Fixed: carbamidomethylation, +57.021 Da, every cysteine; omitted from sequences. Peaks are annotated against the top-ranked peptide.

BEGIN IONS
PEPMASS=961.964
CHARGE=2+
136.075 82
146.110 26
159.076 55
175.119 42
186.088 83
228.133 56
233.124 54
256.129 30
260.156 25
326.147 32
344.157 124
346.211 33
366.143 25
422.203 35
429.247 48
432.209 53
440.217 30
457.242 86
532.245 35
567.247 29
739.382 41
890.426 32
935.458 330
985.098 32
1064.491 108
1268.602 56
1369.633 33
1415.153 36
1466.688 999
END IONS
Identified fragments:
mz,ion
175.12,y(1) +R
935.46,y(8)
1064.49,y(9) +E
1268.60,y(11) +GF
1369.63,y(12) +T
1466.69,y(13) +P
159.08,b(2) +SA
344.16,b(4) +GQ
457.24,b(5) +L
326.15,b(4)-H2O
440.22,b(5)-NH3
429.25,a(5)
186.09,internal-GQ
256.13,internal-PTG
136.08,Imm-Y
Suggested sequence: SAGQLPTGFEPGELYNSR (probable, 90%)
Chemical formula: C84H127N23O29
Calculated mass: 1921.9170 Da
Explained intensity: 81%
Measured neutral mass: 1921.913 Da
Order not shown by the fragments: S1-A2, G3-Q4, G8-F9, P11-S17

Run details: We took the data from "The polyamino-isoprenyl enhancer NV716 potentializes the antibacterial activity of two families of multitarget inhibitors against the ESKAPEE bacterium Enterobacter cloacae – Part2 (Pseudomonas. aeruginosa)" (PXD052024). This sample is of Pseudomonas aeruginosa BWHPSA046 origin. Sample conditions: strain: PAO1; material: total cell lysate; extract: streptavidin enrichment of desthiobiotin-clicked proteins. Protease for the digest: trypsin. The mass spectrometer used for acquisition was Q Exactive Plus. Multiply charged fragments may be listed at their singly charged m/z, since the data were charge-deconvoluted.